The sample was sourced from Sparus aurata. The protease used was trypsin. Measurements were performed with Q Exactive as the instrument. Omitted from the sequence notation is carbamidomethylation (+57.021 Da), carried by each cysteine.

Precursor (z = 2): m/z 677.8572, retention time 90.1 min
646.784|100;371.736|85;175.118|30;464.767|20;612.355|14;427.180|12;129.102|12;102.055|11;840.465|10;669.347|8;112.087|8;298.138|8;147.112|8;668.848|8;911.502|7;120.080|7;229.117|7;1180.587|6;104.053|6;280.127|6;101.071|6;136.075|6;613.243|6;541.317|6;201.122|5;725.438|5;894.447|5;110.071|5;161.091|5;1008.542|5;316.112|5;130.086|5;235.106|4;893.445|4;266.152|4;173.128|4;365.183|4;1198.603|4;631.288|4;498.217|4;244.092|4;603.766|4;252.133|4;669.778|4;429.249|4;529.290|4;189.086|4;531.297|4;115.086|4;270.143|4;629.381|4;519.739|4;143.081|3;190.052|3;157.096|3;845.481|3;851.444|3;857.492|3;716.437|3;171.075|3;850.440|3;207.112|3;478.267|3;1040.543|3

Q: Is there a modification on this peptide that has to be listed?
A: Yes. On the peptide: cyclisation to pyroglutamate on the N-terminus.

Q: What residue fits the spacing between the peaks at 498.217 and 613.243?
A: The spacing of 115.026 matches aspartate (D), whose residue mass is 115.027.

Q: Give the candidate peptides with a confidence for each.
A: {"(pyro)-QSVEADIANLRR": 0.99}

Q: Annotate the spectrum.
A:
y1 175.12
y5 629.38
y6^2 371.74
y7 857.49
y7^2 429.25
y8^2 464.77
y9^2 529.29
b3 298.14
b4 427.18
b5 498.22
b6 613.24
b11 1180.59
y4-17 541.32
y5-17 612.36
y6-17 725.44
y7-17 840.47
y8-17 911.50
y9-17 1040.54
b3-18 280.13
a2 171.08
a3 270.14
parent-18^2 668.85
parent-17^2 669.35
VE-28 internal 201.12
VE internal 229.12
EAD internal 316.11
imm Q 101.07
imm E 102.06
imm R-17 112.09